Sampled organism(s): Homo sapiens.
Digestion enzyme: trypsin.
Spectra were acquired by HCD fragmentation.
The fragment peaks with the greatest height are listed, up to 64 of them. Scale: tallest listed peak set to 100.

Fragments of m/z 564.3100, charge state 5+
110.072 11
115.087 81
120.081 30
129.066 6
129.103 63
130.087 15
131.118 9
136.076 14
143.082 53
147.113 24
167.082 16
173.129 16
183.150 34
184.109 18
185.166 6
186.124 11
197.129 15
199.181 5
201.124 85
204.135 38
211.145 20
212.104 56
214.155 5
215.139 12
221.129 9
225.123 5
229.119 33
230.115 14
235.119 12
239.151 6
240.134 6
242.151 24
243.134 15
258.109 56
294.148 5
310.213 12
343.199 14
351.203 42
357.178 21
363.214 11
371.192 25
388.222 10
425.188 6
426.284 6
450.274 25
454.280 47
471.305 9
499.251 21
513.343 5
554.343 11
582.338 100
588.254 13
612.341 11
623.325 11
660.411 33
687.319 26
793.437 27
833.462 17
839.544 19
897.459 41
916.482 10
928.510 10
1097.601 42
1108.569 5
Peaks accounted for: immonium H (110.072), a2 (115.087), immonium F (120.081), y1-H2O (129.103), y1-NH3 (130.087), b2 (143.082), y1 (147.113), y2-H2O (186.124), y2 (204.135), GPG internal (212.104), a3 (230.115), b3 (258.109), PLV internal (310.213), a4 (343.199), y3 (351.203), DLQ internal (357.178), KPH internal (363.214), b4 (371.192), y4 (450.274), b5 (499.251), b6 (612.341), y6 (660.411), b17-H2O^2 (928.510), y11 (1097.601)
Call: AADLQLEMTQKPHKKPGPGEPLVFGK with an M+1 precursor
Posterior probability: 90%
Formula: C127H206N34O36S
Matched intensity: 49%
Cleavages seen: 11 of 25
Observed mass: 2816.514 Da (M+1 peak)
Residues whose order the peaks leave open: E7-K15, P16-E20, P21-L22